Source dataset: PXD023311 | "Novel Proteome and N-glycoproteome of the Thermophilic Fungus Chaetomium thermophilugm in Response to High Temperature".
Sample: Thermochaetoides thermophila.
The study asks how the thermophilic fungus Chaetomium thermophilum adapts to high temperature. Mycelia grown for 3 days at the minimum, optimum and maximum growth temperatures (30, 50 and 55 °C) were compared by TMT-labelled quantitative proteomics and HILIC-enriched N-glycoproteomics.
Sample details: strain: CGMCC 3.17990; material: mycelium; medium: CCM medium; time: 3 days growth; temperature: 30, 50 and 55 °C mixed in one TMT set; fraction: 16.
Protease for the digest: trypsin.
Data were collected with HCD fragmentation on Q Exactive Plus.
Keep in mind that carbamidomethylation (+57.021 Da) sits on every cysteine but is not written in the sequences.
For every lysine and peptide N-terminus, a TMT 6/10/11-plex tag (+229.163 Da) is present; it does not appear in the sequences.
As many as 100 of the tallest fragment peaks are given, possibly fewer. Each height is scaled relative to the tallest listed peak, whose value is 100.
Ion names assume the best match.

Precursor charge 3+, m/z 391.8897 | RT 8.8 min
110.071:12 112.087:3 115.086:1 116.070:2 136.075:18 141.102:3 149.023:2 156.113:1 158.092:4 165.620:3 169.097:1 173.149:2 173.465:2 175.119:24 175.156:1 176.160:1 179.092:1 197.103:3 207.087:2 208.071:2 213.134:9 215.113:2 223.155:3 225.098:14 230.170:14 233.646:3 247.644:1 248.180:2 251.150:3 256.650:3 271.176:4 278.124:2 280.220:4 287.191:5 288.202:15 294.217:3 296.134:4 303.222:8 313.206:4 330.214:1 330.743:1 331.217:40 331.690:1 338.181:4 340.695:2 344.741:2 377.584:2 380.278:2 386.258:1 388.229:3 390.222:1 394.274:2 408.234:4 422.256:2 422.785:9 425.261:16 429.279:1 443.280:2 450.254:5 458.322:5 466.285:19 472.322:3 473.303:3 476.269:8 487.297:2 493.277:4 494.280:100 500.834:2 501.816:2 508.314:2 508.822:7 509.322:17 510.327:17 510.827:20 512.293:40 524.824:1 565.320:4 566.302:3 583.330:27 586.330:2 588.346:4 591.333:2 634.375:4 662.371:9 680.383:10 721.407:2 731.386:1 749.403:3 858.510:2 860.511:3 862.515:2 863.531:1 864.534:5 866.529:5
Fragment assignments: 175.119 = y1 +R, 288.202 = y2 +I, 425.261 = y3 +H, 213.134 = y3^2+, 512.293 = y4 +S, 256.650 = y4^2+, 583.330 = y5 +A, 680.383 = y6 +P, 340.695 = y6^2+, 331.217 = b1 +T, 494.280 = b2 +Y, 591.333 = b3 +P, 662.371 = b4 +A, 749.403 = b5 +S, 158.092 = y1-NH3, 271.176 = y2-NH3, 408.234 = y3-NH3, 247.644 = y4-H2O^2+, 565.320 = y5-H2O, 566.302 = y5-NH3, 331.690 = y6-H2O^2+, 476.269 = b2-H2O, 731.386 = b5-H2O, 303.222 = a1, 466.285 = a2, 634.375 = a4, 721.407 = a5, 141.102 = internal PA-CO, 169.097 = internal PA, 197.103 = internal SH-CO, 207.087 = internal SH-H2O, 223.155 = internal HI-CO, 225.098 = internal SH, 251.150 = internal HI, 278.124 = internal ASH-H2O, 296.134 = internal ASH, 338.181 = internal SHI, 110.071 = imm(H), 112.087 = imm(R-NH3), 136.075 = imm(Y), 230.170 = tag ion
Assignment: TYPASHIR
Conf.: confident
Runners-up: none
Mods: only the fixed ones
Chemical formula: C50[13C]4H85N14[15N]O14
Calculated mass: 1172.6505 Da
Intensity explained: 70%
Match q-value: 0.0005
Protein: Amidohydrolase-related domain-containing protein (CTHT_0019320, G0S318)
Species: Chaetomium thermophilum
Neutral mass: 1172.647 Da